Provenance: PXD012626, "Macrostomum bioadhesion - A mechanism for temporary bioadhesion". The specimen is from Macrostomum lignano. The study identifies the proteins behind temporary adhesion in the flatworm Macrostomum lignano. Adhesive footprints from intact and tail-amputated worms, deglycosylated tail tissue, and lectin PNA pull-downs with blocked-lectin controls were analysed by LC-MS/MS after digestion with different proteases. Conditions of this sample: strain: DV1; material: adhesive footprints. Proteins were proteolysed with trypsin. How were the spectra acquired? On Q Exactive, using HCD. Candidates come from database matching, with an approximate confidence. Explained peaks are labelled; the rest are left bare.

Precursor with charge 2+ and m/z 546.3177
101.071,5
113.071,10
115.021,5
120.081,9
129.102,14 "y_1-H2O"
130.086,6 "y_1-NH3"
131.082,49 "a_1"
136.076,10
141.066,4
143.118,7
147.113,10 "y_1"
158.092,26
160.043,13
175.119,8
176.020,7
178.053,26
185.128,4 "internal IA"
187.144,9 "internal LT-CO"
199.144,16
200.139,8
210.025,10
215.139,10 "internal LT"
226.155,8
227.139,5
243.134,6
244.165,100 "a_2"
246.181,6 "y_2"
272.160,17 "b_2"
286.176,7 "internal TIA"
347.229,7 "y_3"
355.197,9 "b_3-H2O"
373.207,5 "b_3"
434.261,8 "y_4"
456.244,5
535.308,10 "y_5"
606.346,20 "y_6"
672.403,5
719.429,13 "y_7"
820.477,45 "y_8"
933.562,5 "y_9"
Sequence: (cam)-TLTIATSTVK
Assignment confidence: fair
Close rivals: none